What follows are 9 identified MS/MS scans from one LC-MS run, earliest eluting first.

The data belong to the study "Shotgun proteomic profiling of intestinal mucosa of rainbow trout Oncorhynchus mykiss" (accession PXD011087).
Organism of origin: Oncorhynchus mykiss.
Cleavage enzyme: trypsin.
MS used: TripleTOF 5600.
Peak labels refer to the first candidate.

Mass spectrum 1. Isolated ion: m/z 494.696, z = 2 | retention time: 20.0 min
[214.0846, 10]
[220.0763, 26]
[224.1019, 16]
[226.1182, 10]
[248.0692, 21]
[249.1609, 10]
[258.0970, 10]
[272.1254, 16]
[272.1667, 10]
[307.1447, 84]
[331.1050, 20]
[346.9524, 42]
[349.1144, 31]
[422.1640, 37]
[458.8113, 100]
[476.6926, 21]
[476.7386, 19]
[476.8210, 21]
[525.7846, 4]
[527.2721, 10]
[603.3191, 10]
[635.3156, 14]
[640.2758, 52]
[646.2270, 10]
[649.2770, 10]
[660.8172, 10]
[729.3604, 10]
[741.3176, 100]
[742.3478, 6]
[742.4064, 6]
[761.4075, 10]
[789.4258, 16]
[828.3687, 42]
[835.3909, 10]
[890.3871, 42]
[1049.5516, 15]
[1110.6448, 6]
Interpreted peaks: y2 307.1447, y3 422.1640, y5 640.2758, y6 741.3176, y7 828.3687, b2 248.0692, b3 349.1144, b3-H2O 331.1050, a2 220.0763
What it could be:
* C[+57.0215]STFADC[+57.0215]K - high, 99%

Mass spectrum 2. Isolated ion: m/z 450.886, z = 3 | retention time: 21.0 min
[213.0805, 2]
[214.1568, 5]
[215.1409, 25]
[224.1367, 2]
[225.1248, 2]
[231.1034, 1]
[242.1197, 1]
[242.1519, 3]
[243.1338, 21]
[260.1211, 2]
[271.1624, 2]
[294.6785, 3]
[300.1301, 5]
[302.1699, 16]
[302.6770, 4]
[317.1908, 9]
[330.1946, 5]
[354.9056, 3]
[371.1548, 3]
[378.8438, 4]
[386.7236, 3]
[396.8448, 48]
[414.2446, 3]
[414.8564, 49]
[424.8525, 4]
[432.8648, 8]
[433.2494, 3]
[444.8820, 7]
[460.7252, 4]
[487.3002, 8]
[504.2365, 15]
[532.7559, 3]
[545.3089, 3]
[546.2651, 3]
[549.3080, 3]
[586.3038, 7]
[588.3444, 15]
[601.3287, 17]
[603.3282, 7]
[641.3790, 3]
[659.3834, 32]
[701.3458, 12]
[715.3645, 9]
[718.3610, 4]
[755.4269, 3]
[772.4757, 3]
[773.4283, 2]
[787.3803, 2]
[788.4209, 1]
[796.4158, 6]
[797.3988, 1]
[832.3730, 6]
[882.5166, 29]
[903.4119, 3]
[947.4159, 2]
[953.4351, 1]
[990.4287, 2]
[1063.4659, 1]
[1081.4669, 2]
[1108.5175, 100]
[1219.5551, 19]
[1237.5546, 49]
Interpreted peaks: y5 603.3282, y5 2+ 302.1699, y6 718.3610, y8 2+ 460.7252, y9 2+ 504.2365, y10 1108.5175, y11 1237.5546, b2 243.1338, y5-NH3 586.3038, y6-NH3 701.3458, y7-NH3 832.3730, y8-NH3 903.4119, y9-NH3 990.4287, y11-H2O 1219.5551, b2-H2O 225.1248, a2 215.1409, prec-H2O 3+ 444.8820
What it could be:
* IETSAMDGTNRR - high, 99%

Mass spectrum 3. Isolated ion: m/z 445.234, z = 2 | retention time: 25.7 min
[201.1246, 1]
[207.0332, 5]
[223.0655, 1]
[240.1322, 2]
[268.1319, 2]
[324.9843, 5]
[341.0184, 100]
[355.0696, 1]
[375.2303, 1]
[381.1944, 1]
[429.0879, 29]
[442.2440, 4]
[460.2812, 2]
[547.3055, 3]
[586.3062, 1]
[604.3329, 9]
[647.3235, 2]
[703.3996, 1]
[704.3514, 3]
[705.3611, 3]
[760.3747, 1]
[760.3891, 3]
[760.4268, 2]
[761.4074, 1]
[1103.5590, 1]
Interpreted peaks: y4 460.2812, y5 547.3055, y6 604.3329, y7 703.3996, y8 760.4268, b3-H2O 268.1319
What it could be:
* EGVGSALEK - fairly high, 90%

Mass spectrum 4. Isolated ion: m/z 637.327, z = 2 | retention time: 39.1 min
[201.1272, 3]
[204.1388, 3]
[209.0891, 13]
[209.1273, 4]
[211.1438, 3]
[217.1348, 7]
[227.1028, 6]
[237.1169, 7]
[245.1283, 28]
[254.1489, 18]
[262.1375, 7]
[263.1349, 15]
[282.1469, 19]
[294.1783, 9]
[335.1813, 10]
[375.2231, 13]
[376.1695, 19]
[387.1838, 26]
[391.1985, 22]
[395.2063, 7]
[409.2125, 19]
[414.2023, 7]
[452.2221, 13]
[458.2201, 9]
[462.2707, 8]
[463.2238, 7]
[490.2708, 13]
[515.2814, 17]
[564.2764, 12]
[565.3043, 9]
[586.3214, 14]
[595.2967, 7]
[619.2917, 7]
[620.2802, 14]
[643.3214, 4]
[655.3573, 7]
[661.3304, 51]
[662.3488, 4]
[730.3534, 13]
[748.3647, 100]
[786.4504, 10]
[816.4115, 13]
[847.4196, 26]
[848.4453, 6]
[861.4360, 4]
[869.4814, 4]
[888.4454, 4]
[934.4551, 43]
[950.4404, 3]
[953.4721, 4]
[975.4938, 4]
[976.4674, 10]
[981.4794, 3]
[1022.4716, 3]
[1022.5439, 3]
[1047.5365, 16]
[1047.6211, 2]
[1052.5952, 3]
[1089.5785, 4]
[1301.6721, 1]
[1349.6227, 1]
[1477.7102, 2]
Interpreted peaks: y3 335.1813, y4 463.2238, y5 564.2764, y6 661.3304, y7 748.3647, y8 847.4196, y9 934.4551, y10 1047.5365, b2 227.1028, y6-H2O 643.3214, y7-H2O 730.3534, y10-H2O 2+ 515.2814, b2-H2O 209.0891, b4-H2O 409.2125, b6-H2O 595.2967, internal PI 211.1438
What it could be:
* EPISVSPTQMGK - high, 99%

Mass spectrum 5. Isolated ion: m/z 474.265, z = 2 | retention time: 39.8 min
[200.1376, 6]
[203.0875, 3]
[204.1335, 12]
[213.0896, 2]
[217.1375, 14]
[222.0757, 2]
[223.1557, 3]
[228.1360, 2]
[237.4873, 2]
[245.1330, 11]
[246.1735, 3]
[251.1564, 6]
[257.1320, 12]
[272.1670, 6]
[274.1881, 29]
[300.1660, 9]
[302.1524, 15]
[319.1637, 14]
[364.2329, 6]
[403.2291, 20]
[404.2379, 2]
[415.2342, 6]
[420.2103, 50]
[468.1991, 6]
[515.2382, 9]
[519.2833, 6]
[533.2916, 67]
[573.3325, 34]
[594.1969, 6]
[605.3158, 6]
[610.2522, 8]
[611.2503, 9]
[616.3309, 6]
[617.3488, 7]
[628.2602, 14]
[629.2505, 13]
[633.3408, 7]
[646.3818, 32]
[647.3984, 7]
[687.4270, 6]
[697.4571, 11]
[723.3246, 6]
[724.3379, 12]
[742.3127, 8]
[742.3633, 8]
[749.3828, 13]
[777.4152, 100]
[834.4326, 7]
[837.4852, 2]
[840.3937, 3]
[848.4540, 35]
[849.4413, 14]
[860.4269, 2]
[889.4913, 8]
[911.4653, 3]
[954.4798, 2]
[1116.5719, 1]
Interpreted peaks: y2 204.1335, y3 319.1637, y4 420.2103, y5 533.2916, y6 646.3818, y7 777.4152, y8 848.4540, b3 302.1524, b4 415.2342, internal MI-CO 217.1375, internal MI 245.1330
What it could be:
* VAMIITDGK - high, 99%

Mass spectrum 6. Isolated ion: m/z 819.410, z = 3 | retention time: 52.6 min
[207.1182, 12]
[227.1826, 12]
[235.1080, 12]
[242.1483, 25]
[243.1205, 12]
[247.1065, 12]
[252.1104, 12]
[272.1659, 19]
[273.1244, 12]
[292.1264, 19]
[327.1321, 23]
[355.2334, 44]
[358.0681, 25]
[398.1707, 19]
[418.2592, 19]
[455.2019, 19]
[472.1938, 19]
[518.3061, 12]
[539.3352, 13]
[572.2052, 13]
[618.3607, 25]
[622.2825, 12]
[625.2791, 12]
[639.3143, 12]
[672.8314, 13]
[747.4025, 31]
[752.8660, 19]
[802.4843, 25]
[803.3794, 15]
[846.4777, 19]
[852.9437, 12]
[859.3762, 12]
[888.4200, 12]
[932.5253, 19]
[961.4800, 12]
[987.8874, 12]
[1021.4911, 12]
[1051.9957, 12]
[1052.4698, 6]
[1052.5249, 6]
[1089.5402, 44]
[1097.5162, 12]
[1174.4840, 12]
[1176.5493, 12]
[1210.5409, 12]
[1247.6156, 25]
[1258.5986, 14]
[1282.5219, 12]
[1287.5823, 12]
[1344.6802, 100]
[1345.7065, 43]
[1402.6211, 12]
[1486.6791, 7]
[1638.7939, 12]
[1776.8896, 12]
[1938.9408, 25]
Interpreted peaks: y5 618.3607, y6 747.4025, y7 846.4777, y9 1089.5402, y11 1247.6156, y12 1344.6802, y12 2+ 672.8314, y13 2+ 752.8660, y14 2+ 803.3794, y16 2+ 888.4200, y17 1938.9408, b3 355.2334, b4 518.3061, y2-NH3 273.1244, y13-H2O 1486.6791, internal YYA 398.1707
What it could be:
* ILQYYAVTC[+57.0215]PASDQVETVKDR - high, 99%

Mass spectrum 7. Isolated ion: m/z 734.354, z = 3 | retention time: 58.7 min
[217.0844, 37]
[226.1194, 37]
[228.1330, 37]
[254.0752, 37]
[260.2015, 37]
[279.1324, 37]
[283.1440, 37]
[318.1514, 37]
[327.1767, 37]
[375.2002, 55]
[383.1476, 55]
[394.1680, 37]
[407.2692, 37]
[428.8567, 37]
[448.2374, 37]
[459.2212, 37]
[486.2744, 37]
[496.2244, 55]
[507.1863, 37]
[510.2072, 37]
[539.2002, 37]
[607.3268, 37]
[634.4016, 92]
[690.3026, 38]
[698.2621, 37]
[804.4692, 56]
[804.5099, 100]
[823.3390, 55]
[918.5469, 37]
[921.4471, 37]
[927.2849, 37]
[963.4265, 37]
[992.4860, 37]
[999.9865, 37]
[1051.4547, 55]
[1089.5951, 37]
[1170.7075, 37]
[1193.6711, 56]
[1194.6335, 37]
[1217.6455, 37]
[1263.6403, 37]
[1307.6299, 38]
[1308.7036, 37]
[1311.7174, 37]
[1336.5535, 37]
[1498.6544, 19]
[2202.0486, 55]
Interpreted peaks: y2 260.2015, y3 407.2692, y5 634.4016, y7 804.5099, y8 918.5469, y11 1193.6711, y12 1308.7036, y10-NH3 1089.5951
What it could be:
* DSSEVHTHDSSTNGLINFLK - fairly high, 90%

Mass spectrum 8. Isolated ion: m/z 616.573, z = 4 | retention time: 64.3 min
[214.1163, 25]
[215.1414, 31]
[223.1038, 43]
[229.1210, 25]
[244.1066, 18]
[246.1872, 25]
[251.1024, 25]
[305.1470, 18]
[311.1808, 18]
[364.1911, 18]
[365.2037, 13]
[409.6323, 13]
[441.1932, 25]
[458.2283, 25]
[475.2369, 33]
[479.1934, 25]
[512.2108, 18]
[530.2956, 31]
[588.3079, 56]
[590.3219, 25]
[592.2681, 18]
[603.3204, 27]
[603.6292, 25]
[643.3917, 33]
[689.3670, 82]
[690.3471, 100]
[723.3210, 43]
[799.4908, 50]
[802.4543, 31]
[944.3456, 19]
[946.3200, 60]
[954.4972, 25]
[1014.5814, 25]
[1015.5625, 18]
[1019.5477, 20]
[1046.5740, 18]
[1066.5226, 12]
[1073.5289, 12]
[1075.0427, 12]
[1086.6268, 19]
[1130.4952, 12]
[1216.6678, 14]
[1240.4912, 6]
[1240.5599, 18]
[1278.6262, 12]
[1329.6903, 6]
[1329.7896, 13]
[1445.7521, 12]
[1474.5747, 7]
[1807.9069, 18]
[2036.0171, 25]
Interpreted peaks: y5 643.3917, y7 799.4908, y9 1014.5814, y11 1216.6678, y16 1807.9069, y16 3+ 603.3204, y18 2036.0171, y19 2+ 1075.0427, b2 214.1163
What it could be:
* VNTIEVPEHDIMATNGVIHFVK - fairly high, 90%

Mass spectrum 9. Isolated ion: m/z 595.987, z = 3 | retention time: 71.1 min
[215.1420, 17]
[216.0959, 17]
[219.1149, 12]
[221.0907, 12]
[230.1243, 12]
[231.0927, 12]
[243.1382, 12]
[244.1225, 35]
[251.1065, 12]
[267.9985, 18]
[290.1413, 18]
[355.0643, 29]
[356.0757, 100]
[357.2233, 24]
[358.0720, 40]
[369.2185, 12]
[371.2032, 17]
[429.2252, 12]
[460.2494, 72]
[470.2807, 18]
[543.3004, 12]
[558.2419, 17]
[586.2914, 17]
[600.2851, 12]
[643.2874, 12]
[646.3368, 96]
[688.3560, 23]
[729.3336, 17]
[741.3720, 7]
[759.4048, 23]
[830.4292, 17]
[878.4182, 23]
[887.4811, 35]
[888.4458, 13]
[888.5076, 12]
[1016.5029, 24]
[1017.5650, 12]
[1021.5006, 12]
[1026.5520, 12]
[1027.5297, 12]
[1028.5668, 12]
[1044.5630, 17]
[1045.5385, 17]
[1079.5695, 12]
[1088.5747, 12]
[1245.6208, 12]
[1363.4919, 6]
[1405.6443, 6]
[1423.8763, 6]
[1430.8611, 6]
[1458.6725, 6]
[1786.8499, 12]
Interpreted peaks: y2 290.1413, y4 460.2494, y5 646.3368, y6 759.4048, y7 830.4292, y8 887.4811, y9 1016.5029, y11 1245.6208, b3 244.1225, b11 1027.5297, y6-H2O 2+ 371.2032
What it could be:
* AATIIATQEGALWGLDR - fairly high, 90%